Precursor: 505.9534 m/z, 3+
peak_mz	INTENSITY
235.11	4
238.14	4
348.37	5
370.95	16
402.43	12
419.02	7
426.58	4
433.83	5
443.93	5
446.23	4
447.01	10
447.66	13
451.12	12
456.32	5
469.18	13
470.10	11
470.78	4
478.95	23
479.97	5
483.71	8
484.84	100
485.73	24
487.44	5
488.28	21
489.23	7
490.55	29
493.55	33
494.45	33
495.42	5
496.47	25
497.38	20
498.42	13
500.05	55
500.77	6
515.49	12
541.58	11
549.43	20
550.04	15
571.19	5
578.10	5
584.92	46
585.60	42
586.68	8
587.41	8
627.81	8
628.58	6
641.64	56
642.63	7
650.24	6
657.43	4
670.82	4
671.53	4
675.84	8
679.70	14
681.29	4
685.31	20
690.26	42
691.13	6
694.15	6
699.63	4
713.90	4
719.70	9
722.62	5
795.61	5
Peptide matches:
1. M(ox)SLAVEEAKPLLAK [98%]
Modifications: oxidation on M1 | Chemical formula: C67H118N16O21S | Monoisotopic mass: 1514.8378 Da | Cleavages seen: 5 of 13 | Measured neutral mass: 1514.838 Da
Labelled peaks:
  541.58 y5
  370.95 y7^2
  549.43 y10^2
  584.92 y11^2
  641.64 y12^2
  235.11 b2
  488.28 b9^2
  685.31 b13^2 or y13^2

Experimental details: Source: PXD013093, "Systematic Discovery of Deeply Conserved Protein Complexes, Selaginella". Sample from Selaginella moellendorffii. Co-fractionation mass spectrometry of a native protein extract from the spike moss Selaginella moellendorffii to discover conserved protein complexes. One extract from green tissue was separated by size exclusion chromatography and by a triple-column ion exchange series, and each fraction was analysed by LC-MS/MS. The proteins underwent trypsin digestion. The data come from Orbitrap Fusion Lumos. Low-resolution MS/MS; allow 0.5 m/z on fragment masses.